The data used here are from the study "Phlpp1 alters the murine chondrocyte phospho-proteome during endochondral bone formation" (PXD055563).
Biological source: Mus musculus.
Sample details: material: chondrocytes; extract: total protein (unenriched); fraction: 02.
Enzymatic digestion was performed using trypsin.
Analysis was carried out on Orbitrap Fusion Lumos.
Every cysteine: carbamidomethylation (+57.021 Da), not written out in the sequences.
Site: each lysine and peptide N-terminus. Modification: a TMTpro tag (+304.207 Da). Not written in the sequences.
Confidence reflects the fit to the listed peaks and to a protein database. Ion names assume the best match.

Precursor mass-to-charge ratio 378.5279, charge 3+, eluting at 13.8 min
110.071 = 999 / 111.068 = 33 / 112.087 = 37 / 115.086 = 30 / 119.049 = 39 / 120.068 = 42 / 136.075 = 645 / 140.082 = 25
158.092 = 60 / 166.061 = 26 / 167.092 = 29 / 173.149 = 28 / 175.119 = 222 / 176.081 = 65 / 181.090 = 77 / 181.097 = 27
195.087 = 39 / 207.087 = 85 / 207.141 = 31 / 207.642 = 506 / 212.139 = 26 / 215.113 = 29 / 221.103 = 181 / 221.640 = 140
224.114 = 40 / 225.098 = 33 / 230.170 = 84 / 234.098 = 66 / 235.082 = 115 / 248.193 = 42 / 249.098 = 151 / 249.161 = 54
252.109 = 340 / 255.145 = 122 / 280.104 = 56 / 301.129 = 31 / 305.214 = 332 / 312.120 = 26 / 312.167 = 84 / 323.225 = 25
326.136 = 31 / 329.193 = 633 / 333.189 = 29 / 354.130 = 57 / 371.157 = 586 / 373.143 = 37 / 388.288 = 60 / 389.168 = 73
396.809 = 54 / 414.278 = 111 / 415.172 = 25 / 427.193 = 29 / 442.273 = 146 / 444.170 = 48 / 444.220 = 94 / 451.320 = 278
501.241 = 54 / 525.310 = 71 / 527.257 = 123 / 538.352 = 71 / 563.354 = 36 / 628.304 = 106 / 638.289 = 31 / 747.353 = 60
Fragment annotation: 110.07 = imm(H) | 112.09 = imm(R-NH3) | 158.09 = y1-NH3 | 175.12 = y1 | 221.64 = b1^2 | 255.15 = y2-NH3 | 305.21 = cleaved tag | 312.17 = y3-NH3 | 329.19 = y3 | 414.28 = a1 | 427.19 = y4-NH3 | 442.27 = b1 | 444.22 = y4 | 525.31 = b2-H2O | 527.26 = y5-CH4SO | 628.30 = y6-CH4SO
Likeliest peptide: HTM(+15.99)DGPR
Confidence: high, 95%
Elemental formula: C40[13C]7H77N13[15N]2O15S
Share of listed intensity explained: 42%
Bonds covered: 4 of 6
From protein: Heparan sulfate 2-O-sulfotransferase 1 (Hs2st1, Q8R3H7)